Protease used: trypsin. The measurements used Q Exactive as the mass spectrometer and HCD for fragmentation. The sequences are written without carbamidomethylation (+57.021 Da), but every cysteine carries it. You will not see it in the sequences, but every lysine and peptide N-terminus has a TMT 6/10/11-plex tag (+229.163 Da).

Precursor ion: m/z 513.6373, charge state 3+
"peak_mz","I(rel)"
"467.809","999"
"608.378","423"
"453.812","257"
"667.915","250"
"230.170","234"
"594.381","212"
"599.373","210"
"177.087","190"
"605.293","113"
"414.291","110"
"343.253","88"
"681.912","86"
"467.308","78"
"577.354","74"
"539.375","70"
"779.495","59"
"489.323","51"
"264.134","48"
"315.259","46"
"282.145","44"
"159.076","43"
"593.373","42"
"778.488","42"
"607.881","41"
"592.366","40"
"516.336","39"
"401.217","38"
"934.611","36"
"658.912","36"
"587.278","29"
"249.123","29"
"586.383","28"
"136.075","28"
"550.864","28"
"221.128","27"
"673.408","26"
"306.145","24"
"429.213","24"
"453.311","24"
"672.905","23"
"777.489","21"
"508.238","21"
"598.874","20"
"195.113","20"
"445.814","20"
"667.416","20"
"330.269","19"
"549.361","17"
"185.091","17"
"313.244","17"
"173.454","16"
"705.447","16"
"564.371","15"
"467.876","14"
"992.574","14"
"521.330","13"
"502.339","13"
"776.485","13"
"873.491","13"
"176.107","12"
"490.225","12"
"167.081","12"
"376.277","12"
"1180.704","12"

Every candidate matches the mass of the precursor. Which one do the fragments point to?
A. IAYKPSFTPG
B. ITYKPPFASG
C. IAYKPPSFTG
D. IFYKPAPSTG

C. For the b and y ions, the match counts are 8 for A, 1 for B, 11 for C and 3 for D.

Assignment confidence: confident, 99%
Peaks accounted for: Y immonium 136.08 | y2-H2O 159.08 | PS-H2O internal 167.08 | y2 177.09 | PS internal 185.09 | PP internal 195.11 | FT-CO internal 221.13 | whole tag 230.17 | FT internal 249.12 | PPS-H2O internal 264.13 | PPS internal 282.15 | y3-H2O 306.15 | a1 315.26 | b1 343.25 | b2 414.29 | PPSF internal 429.21 | b4^2 467.81 | y5-H2O 490.23 | y5 508.24 | b5^2 516.34 | YK internal 521.33 | a3 549.36 | b3 577.35 | y6-H2O 587.28 | AYK internal 592.37 | b7-H2O^2 599.37 | y6 605.29 | b7^2 608.38 | b8-H2O^2 672.91 | b8-H2O^2+i 673.41 | b8^2 681.91 | b4 934.61